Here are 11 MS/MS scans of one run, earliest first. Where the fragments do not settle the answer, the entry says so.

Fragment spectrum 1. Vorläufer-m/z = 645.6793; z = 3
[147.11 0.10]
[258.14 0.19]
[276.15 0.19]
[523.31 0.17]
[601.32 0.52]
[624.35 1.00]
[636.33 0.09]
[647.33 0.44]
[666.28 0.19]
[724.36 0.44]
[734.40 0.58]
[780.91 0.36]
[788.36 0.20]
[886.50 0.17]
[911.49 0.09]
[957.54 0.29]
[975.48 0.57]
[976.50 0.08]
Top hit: RHTKPNPM(ox)AGVQGGIVEK
Estimated probability: 0.65
Not ruled out: RHTKPNPMSGVQGGIVEK 0.25
Explained peaks for the leading candidate: 147.11 y1; 258.14 y2-H2O; 276.15 y2; 523.31 b4; 601.32 y12²⁺; 624.35 prec-CH4SO³⁺; 724.36 b14²⁺; 734.40 b6; 780.91 b15²⁺; 886.50 y9; 957.54 y10

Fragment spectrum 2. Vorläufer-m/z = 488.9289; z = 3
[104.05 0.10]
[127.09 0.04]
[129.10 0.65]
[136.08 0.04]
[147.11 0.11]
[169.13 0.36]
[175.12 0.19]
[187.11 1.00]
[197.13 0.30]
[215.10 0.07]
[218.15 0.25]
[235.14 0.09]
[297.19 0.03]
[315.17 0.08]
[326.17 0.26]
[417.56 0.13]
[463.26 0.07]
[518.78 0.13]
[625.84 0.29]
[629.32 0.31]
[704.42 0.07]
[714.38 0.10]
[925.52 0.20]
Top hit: DVPVEPAKPAQDAK
Estimated probability: 0.90
Residues whose order the peaks leave open: D1-V2, P3-E5, P6-K8, P9-D12
Explained peaks: 129.10 y1-H2O; 147.11 y1; 169.13 int. VP-CO; 187.11 a2; 197.13 int. VP; 215.10 b2; 218.15 y2; 297.19 int. PAK; 315.17 y6²⁺; 326.17 int. PVE; 417.56 y12³⁺; 463.26 y9²⁺; 518.78 y10-H2O²⁺; 625.84 y12²⁺; 629.32 y6; 925.52 y9

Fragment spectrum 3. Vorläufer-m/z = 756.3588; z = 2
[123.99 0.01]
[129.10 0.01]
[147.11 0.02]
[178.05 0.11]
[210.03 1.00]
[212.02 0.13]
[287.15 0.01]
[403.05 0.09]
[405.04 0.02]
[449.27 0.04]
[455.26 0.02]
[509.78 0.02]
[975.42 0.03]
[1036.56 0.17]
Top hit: FRPGTEDGDYQVK
Estimated probability: 0.60
Explained peaks: 129.10 y1-H2O; 147.11 y1; 287.15 b2-NH3; 975.42 b9

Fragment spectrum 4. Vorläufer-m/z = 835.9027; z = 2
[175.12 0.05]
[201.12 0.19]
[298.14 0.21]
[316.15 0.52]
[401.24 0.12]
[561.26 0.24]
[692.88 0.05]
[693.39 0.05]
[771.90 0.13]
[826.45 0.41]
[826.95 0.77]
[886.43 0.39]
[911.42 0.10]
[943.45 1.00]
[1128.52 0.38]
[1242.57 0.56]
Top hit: VTDINGQGPEVDEAAR
Estimated probability: 0.99
Residues whose order the peaks leave open: V1-T2, G6-Q7, P9-V11, D12-A15
Explained peaks: 175.12 y1; 201.12 b2; 298.14 b3-H2O; 316.15 b3; 561.26 y5; 886.43 y8; 943.45 y9; 1128.52 y11; 1242.57 y12

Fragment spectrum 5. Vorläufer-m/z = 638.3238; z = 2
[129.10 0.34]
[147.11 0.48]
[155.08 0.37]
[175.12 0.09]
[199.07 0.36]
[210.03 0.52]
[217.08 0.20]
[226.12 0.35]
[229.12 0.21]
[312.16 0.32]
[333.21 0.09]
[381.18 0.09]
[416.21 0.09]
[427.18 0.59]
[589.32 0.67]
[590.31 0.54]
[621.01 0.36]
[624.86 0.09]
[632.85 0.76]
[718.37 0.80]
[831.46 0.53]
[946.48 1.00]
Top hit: ESLDLQEQSVK
Estimated probability: 0.99
Residues whose order the peaks leave open: E1-S2, E7-Q8, S9-V10
Explained peaks: 129.10 y1-H2O; 147.11 y1; 199.07 b2-H2O; 217.08 b2; 229.12 int. LD; 312.16 b3-H2O; 333.21 y3; 427.18 b4-H2O; 590.31 y5; 718.37 y6; 831.46 y7; 946.48 y8

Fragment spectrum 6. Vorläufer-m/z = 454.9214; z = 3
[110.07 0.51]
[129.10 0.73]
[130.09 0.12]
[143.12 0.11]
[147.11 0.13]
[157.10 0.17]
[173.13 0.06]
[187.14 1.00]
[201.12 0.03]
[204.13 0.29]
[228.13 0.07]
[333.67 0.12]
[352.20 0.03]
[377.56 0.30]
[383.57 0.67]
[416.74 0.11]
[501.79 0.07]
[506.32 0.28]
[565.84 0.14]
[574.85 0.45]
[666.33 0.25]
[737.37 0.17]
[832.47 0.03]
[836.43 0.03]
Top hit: GVAVSLVAPAEGHR
Estimated probability: 0.90
Residues whose order the peaks leave open: G1-V2, V4-L6, P9-R14
Explained peaks: 110.07 Imm-H; 129.10 a2; 157.10 b2; 228.13 b3; 333.67 y6²⁺; 666.33 y6; 737.37 y7; 836.43 y8

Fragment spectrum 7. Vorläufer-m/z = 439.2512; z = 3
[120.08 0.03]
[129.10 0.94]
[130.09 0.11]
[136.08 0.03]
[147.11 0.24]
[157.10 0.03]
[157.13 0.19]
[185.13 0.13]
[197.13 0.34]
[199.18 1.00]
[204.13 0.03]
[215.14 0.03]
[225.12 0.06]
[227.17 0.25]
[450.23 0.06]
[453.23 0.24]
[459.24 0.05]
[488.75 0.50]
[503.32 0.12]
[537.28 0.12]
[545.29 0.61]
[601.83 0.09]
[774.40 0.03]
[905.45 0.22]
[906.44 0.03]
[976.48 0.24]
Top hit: LLLAMERPTSGK
Estimated probability: 0.99
Residues whose order the peaks leave open: E6-S10
Explained peaks: 129.10 y1-H2O; 130.09 y1-NH3; 147.11 y1; 157.13 int. LA-CO; 185.13 int. LA; 199.18 a2; 204.13 y2; 227.17 b2; 453.23 y8²⁺; 488.75 y9²⁺; 545.29 y10²⁺; 601.83 y11²⁺; 774.40 y7; 905.45 y8; 976.48 y9

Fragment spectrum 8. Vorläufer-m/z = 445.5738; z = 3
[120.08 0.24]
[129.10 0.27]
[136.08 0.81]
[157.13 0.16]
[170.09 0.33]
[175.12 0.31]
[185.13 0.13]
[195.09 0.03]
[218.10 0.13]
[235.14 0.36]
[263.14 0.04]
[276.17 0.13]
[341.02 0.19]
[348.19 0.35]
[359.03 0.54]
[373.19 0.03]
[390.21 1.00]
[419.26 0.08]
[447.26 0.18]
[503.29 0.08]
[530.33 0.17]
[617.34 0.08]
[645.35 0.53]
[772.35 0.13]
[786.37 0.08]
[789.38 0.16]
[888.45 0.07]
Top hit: LAYVVGDNINTR
Estimated probability: 0.99
Residues whose order the peaks leave open: L1-A2, G6-D7
Explained peaks: 136.08 Imm-Y; 157.13 a2; 175.12 y1; 185.13 b2; 235.14 int. YV-CO; 263.14 int. YV; 276.17 y2; 348.19 b3; 373.19 y3-NH3; 390.21 y3; 419.26 a4; 447.26 b4; 503.29 y4; 617.34 y5; 772.35 y7-NH3; 789.38 y7; 888.45 y8

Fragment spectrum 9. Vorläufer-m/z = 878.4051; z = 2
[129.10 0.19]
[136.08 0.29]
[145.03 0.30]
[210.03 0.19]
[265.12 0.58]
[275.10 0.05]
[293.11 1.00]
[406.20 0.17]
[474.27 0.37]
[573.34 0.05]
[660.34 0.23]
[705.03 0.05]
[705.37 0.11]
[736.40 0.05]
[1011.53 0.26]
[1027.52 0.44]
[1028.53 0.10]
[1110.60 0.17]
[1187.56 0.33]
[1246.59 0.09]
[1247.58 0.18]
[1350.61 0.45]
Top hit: EYIYC(cam)GSFYVAQQK
Estimated probability: 0.99
Residues whose order the peaks leave open: E1-Y2, G6-F8, A11-K14
Explained peaks: 129.10 y1-H2O; 136.08 Imm-Y; 265.12 a2; 275.10 b2-H2O; 293.11 b2; 406.20 b3; 474.27 y4; 573.34 y5; 736.40 y6; 1027.52 y9; 1187.56 y10; 1350.61 y11

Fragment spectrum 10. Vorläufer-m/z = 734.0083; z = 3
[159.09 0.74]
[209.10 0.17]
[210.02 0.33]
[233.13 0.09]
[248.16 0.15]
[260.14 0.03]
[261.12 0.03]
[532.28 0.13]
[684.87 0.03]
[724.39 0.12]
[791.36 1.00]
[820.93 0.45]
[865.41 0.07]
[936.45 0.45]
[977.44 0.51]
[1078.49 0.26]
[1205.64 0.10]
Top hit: AHLGNSLDGAWTWGSDQTQR
Estimated probability: 0.90
Residues whose order the peaks leave open: A1-H2, L3-G9, G14-D16, Q17-R20
Explained peaks: 159.09 Imm-W; 209.10 b2; 532.28 y4; 791.36 y7; 865.41 b9; 936.45 b10; 977.44 y8; 1078.49 y9

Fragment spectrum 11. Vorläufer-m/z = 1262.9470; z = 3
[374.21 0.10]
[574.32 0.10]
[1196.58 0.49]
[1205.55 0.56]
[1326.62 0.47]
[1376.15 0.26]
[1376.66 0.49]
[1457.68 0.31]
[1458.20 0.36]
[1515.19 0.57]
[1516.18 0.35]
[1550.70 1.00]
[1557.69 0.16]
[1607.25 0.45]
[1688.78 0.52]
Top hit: LSPIYLADYVELGAGTGVVHSSPAYGEDDFVTC(cam)KR
Estimated probability: 0.90
Residues whose order the peaks leave open: L1-I4, E11-L12, G13-S22, P23-R35
Explained peaks: 374.21 int. PIY; 574.32 b5; 1205.55 y23²⁺; 1326.62 y25²⁺; 1376.15 y26²⁺; 1376.66 y26²⁺ 13C; 1457.68 y27²⁺; 1515.19 y28²⁺; 1550.70 y29²⁺; 1557.69 y13; 1607.25 y30²⁺; 1688.78 y31²⁺

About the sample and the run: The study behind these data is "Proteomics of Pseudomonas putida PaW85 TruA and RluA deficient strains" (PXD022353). Sampled organism(s): Pseudomonas putida KT2440. Conditions of this sample: strain: PaW85 (KT2440 isogenic); material: whole cells; genotype: wild type; medium: M9 glucose + casamino acids; time: mid-log phase. The peptides come from proteins digested with trypsin. The instrument in this experiment was LTQ Orbitrap XL.